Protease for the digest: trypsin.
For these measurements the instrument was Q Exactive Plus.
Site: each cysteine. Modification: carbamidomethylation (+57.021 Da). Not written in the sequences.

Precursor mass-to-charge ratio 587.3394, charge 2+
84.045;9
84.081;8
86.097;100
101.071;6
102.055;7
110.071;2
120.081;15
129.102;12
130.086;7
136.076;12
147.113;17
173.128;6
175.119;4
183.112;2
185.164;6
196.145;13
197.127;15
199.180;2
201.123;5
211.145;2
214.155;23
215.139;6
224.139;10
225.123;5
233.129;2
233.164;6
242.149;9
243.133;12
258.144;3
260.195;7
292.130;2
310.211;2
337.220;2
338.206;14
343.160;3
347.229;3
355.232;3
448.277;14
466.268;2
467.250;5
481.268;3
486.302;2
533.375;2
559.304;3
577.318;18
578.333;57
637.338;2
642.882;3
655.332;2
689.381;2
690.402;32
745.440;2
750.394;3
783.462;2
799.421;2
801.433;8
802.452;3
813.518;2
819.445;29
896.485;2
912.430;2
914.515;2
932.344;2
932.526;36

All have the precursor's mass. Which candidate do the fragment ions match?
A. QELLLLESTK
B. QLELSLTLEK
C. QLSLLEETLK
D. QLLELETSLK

D, namely QLLELETSLK.

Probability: 99%
Peaks accounted for: 84.05 is immonium E-H2O | 84.08 is immonium K-NH3 | 86.10 is immonium L/I | 101.07 is a1 | 102.06 is immonium E | 129.10 is y1-H2O | 130.09 is y1-NH3 | 147.11 is y1 | 173.13 is int(SL-CO) | 183.11 is int(SL-H2O) | 201.12 is int(SL) | 214.16 is a2 | 215.14 is int(LE-CO) | 224.14 is b2-H2O | 225.12 is b2-NH3 | 242.15 is b2 | 243.13 is int(LE) | 260.20 is y2 | 337.22 is b3-H2O | 338.21 is b3-NH3 | 347.23 is y3 | 355.23 is b3 | 448.28 is y4 | 466.27 is b4-H2O | 467.25 is b4-NH3 | 559.30 is y5-H2O | 577.32 is y5 | 578.33 is prec-H2O^2+ | 690.40 is y6 | 801.43 is y7-H2O | 819.45 is y7 | 914.52 is y8-H2O | 932.53 is y8